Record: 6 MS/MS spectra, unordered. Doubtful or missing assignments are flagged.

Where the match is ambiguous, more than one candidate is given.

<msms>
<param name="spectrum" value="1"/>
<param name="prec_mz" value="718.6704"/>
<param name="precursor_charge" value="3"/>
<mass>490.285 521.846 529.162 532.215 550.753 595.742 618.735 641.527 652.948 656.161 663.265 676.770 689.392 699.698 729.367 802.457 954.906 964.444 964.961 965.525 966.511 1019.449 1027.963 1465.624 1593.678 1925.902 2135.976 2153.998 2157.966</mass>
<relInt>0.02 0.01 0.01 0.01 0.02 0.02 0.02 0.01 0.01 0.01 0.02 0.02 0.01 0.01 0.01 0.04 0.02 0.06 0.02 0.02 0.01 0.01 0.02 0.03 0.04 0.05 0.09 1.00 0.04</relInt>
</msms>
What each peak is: 490.285: y3+, 689.392: y5+, 802.457: y6+, 965.525: y7+, 1925.902: y14+, 1027.963: y15++, 676.770: b10++, 1465.624: b11+, 1593.678: b12+, 1019.449: y15-NH3++, 2153.998: parent+
Peptide call: VEEEEERC(+57.02)QYLQAEK(+86.04)K
Chance of being right: 40%
Close rivals: something unlisted (confidence 60%)

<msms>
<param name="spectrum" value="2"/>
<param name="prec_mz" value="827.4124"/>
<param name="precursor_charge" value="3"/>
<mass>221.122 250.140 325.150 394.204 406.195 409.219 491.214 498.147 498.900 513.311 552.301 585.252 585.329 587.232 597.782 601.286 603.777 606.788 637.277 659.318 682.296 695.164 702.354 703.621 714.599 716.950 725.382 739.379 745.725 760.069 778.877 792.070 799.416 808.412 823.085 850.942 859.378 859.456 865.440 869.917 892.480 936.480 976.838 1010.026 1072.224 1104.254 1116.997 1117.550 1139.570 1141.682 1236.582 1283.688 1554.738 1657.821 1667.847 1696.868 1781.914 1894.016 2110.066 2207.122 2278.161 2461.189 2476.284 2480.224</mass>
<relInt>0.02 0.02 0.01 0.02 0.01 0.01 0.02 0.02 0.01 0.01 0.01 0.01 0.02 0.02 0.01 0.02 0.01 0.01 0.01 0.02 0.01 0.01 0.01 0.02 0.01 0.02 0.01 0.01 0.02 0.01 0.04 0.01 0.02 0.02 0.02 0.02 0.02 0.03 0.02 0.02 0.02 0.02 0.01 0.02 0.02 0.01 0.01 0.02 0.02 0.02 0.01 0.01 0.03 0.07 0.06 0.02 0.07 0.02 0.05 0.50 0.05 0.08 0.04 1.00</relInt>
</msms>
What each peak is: 725.382: y7+, 1554.738: y13+, 1894.016: y16+, 2110.066: y18+, 2207.122: y19+, 2278.161: y20+, 1139.570: y20++, 587.232: b6+, 739.379: b13++, 597.782: y11-NH3++, 682.296: b7-H2O+, 869.917: b15-NH3++, 2480.224: parent+
Peptide call: SDAPDTLLLEK(+86.04)HADYIASYGSK
Chance of being right: 35%
Close rivals: something unlisted (confidence 65%)

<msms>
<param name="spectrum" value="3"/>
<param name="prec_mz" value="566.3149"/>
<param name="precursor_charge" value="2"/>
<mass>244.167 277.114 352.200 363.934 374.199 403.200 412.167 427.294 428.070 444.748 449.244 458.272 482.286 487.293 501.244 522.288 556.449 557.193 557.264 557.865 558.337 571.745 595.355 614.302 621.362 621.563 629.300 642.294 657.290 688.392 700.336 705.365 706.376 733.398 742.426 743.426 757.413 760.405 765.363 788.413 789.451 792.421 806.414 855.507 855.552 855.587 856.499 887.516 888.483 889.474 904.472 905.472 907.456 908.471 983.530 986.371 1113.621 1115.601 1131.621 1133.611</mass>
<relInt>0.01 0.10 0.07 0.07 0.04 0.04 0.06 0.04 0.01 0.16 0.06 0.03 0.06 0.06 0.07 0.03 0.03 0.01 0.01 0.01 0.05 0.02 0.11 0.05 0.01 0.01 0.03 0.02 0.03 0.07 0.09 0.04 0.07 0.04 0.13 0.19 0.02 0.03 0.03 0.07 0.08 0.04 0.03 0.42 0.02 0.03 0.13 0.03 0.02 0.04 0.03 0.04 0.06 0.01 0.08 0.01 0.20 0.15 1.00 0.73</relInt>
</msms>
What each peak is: 244.167: y2+, 595.355: y4+, 742.426: y5+, 855.507: y6+, 277.114: b2+, 733.398: b5-H2O+, 1131.621: parent+
Peptide call: EFLFK(+86.04)HPK
Chance of being right: 85%
Close rivals: something unlisted (confidence 15%)
Monoisotopic mass: 1130.6124 Da | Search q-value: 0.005

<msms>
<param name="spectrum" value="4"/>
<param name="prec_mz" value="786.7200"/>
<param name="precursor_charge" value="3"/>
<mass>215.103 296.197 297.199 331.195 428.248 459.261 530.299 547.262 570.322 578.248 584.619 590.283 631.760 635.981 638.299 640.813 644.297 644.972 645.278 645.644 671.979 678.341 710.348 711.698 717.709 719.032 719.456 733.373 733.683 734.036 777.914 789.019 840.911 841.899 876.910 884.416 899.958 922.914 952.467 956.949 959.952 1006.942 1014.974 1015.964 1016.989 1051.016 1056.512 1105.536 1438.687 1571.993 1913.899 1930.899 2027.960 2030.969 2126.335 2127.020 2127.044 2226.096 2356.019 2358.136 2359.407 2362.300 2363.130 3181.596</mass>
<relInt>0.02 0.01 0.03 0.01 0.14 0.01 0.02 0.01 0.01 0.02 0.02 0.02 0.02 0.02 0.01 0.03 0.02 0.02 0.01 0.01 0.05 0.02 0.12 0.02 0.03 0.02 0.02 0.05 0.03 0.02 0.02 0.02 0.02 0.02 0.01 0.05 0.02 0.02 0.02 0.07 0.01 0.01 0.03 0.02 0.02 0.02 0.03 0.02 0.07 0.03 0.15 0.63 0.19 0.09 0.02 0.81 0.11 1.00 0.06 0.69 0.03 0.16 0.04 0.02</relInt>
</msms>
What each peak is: no assignments
Peptide call: no reliable match

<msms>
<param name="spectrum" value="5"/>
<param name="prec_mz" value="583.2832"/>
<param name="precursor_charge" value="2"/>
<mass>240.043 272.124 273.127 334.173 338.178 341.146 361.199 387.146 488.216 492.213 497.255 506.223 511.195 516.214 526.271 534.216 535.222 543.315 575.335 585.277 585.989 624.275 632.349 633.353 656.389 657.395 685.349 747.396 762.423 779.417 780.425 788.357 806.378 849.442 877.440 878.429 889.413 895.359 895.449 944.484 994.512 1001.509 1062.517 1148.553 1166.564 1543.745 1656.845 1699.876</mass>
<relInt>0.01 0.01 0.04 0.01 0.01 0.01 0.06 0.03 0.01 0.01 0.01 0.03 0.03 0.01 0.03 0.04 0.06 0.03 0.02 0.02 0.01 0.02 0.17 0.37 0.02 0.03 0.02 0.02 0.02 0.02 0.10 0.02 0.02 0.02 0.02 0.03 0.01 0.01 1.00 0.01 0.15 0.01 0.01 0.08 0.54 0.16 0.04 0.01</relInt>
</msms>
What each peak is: 361.199: y2+, 575.335: y3+, 632.349: y4+, 779.417: y5+, 497.255: y7++, 272.124: b3+, 387.146: b4+, 534.216: b5+, 516.214: b5-H2O+, 788.357: b7-NH3+, 506.223: a5+
Peptide call: DGVDFGK(+86.04)WR
Chance of being right: 40%
Close rivals: something unlisted (confidence 60%)

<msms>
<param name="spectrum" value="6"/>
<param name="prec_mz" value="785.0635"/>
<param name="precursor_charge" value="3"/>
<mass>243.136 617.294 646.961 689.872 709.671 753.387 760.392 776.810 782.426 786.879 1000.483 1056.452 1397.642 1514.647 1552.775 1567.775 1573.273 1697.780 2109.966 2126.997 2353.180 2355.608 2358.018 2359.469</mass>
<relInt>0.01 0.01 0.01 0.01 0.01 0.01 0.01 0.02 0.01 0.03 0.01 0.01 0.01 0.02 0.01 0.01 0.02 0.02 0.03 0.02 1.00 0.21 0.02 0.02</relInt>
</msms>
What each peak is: 1397.642: y11+, 1697.780: y13+, 2126.997: y16+, 709.671: y16+++, 753.387: b11++, 2109.966: y16-NH3+, 2353.180: parent+
Peptide call: LLQSK(+86.04)YHYKEEAEIIC(+57.02)DK
Chance of being right: 35%
Close rivals: something unlisted (confidence 65%)

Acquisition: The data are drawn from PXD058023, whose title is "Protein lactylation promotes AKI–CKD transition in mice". Sample species: Mus musculus. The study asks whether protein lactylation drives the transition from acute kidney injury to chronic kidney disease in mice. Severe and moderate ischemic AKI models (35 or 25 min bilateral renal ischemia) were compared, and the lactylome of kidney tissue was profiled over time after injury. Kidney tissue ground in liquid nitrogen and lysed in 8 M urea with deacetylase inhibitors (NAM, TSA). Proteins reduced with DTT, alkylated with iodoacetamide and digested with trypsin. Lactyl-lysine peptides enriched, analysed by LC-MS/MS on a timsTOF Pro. Proteolysis: trypsin. These spectra were measured on timsTOF Pro. Multiply charged fragments may be listed at their singly charged m/z, since the data were charge-deconvoluted.